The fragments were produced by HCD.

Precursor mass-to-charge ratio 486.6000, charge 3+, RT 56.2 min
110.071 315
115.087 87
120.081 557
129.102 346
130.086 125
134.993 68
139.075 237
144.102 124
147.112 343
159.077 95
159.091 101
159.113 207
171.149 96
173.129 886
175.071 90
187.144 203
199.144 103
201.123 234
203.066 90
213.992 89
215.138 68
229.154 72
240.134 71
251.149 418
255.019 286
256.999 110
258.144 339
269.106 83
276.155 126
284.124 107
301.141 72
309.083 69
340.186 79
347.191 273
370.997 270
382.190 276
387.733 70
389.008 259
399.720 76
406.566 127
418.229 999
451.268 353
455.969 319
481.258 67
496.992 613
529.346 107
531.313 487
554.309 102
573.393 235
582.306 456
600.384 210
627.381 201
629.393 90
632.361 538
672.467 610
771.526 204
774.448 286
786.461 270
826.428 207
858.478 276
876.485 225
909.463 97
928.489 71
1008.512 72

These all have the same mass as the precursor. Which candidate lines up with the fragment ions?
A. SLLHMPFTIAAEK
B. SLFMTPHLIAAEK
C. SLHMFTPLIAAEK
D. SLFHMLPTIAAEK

SLLHMPFTIAAEK, listed as A.

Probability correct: 0.99
Peaks accounted for:
110.071 imm H
120.081 imm F
129.102 y1-H2O
130.086 y1-NH3
147.112 y1
173.129 a2
187.144 internal-TI-CO
201.123 b2
215.138 internal-TI
251.149 internal-LH
258.144 y2-H2O
269.106 internal-HM
276.155 y2
340.186 b6++
347.191 y3
382.190 internal-LHM
418.229 y4
451.268 b4
531.313 y5
554.309 a5
582.306 b5
632.361 y6
826.428 b7
858.478 y8-H2O
876.485 y8
909.463 b8-H2O